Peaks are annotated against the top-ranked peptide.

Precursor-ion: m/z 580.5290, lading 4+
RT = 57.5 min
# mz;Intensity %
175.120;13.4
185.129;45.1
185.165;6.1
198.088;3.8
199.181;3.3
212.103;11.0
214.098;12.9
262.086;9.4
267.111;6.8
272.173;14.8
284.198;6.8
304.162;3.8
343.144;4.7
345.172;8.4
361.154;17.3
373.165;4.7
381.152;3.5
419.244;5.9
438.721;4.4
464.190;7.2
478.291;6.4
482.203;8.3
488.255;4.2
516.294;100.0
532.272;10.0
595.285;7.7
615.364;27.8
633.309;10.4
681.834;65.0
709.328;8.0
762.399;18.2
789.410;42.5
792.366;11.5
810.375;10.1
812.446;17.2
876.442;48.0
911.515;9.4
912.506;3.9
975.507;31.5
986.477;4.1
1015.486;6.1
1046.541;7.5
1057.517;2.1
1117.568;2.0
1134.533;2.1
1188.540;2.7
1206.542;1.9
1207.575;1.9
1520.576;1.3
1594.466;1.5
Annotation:
m/z 175.12: y1 +R
m/z 478.29: y3 +FR
m/z 633.31: y10^2+
m/z 681.83: y11^2+ +P
m/z 267.11: b2 +EH
m/z 381.15: b3 +N
m/z 482.20: b4 +T
m/z 595.29: b5 +L
m/z 709.33: b6 +N
m/z 810.38: b7 +T
m/z 1134.53: y9-NH3
m/z 464.19: b4-H2O
m/z 792.37: b7-H2O
m/z 343.14: internal PNM
Top candidate: EHNTLNTFPNMALNEDFRR (secure, 99%)
Modifications: none | Calculated monoisotopic mass: 2318.0862 Da | Bond coverage: 10 of 18 | Protein match: Mature parasite-infected erythrocyte surface antigen (PF3D7_0500800, Q8I492) | Protein's organism: Plasmodium falciparum | Observed mass: 2318.087 Da

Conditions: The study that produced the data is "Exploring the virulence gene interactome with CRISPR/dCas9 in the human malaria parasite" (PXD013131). Species: Plasmodium falciparum 3D7. Experimental condition: strain: 3D7. Peptides were generated by digestion with trypsin. Instrument used: Q Exactive HF-X. Fragmentation used: HCD.